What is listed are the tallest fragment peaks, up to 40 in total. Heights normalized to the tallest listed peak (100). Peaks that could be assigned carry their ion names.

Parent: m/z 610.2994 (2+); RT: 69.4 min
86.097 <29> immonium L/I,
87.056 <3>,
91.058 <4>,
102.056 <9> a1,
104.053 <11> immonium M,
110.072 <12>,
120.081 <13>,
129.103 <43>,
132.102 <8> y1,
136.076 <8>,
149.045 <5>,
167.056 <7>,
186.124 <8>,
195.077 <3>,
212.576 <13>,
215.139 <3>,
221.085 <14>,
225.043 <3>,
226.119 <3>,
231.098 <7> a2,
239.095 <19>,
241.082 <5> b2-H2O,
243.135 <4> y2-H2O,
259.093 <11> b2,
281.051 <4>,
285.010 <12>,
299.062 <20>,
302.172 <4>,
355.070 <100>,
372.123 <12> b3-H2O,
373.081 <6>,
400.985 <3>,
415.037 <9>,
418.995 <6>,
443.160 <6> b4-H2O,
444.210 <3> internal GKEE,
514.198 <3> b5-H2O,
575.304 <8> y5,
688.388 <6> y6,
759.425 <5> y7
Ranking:
* EEMAALGKEEL | secure, 99%
Modified residues: none; Chemical formula: C51H86N12O20S; Theoretical neutral mass: 1218.5802 Da; Precursor error: +3.3 ppm; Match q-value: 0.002; From protein: Coiled-coil domain-containing protein 85B (CCDC85B, Q15834); Position in protein: 14-24

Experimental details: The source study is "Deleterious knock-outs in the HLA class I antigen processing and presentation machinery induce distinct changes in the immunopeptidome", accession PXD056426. This one is from Homo sapiens. Conditions of this sample: strain: HAP1; material: cultured cells; extract: HLA class I immunopeptides (W6/32 immunoprecipitation). The peptides were measured without protease digestion. Mass spectrometer: Q Exactive HF. Fragmentation method: HCD.